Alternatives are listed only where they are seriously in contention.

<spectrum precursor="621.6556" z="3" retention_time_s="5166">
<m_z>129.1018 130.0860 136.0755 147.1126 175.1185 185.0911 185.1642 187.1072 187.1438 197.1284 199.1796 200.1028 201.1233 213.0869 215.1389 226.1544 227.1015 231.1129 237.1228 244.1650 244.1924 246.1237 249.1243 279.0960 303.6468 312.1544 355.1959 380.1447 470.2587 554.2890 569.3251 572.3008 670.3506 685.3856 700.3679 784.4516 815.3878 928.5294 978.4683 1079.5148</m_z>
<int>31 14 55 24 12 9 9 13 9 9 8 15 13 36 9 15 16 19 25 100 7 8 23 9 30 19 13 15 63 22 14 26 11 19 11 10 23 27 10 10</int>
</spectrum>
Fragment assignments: y1-H2O = 129.1018 | y1-NH3 = 130.0860 | Imm-Y = 136.0755 | y1 = 147.1126 | y3²⁺ = 187.1072 | internal TL-CO = 187.1438 | internal VP = 197.1284 | internal VT = 201.1233 | internal TL = 215.1389 | y2-H2O = 226.1544 | b2-NH3 = 227.1015 | y2 = 244.1650 | internal YD = 279.0960 | y3-H2O = 355.1959 | internal TYD = 380.1447 | y4 = 470.2587 | b5-H2O = 554.2890 | y5 = 569.3251 | b5 = 572.3008 | b6 = 685.3856 | y6 = 700.3679 | b7 = 784.4516 | y7 = 815.3878 | y8 = 978.4683 | y9 = 1079.5148
Leading candidate: K(+58.01)GINTLVTYDMVPEPK
Conf.: 75%
Other contenders: none
Precursor neutral mass: 1861.945 Da

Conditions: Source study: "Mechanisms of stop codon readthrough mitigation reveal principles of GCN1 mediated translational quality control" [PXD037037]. The study's record names Caenorhabditis elegans and Homo sapiens. Proteolysis was carried out with trypsin. Fragmentation: HCD; instrument: Q Exactive HF.